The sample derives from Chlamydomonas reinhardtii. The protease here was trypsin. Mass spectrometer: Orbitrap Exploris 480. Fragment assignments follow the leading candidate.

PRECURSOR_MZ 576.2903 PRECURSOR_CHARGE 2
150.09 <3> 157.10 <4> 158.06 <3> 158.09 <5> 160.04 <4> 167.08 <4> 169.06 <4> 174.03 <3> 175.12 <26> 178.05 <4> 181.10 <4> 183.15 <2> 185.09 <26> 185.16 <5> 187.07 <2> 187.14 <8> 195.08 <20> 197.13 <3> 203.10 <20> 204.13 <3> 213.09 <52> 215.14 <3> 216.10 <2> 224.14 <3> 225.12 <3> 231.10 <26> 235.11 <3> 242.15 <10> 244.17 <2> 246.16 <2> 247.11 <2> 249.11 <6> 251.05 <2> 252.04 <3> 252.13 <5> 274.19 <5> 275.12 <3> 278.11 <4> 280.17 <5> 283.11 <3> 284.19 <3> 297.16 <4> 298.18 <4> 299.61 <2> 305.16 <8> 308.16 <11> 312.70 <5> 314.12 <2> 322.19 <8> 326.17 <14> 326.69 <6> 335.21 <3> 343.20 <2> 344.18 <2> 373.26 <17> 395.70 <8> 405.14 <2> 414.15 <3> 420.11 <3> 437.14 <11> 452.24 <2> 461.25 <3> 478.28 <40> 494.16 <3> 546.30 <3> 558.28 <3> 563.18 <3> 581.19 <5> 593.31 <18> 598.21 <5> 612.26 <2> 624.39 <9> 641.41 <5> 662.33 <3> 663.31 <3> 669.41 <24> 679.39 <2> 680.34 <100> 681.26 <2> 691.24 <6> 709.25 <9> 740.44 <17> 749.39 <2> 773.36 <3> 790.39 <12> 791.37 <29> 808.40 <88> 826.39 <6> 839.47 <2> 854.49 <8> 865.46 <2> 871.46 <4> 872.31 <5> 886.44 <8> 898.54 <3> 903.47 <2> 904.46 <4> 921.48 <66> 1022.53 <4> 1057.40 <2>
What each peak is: {"175.12": "y1 +R", "322.19": "y2 +F", "478.28": "y4 +GV", "593.31": "y5 +D", "297.16": "y5²⁺", "680.34": "y6 +S", "808.40": "y7 +Q", "921.48": "y8 +L", "461.25": "y8²⁺", "1022.53": "y9 +T", "231.10": "b2 +(+42.01)-ST", "344.18": "b3 +L", "158.09": "y1-NH3", "305.16": "y2-NH3", "662.33": "y6-H2O", "663.31": "y6-NH3", "790.39": "y7-H2O", "791.37": "y7-NH3", "395.70": "y7-H2O²⁺", "903.47": "y8-H2O", "904.46": "y8-NH3", "452.24": "y8-H2O²⁺", "213.09": "b2-H2O", "326.17": "b3-H2O", "203.10": "a2", "157.10": "int GV", "187.14": "int TL-CO", "197.13": "int TL-H2O", "215.14": "int TL", "216.10": "int QS", "242.15": "int LQ", "343.20": "int TLQ"}
Match: (+42.01)-STLQSDGVFR, 85%
Modifications: acetylation on the N-terminus; Chemical formula: C49H78N14O18; Measured neutral mass: 1150.566 Da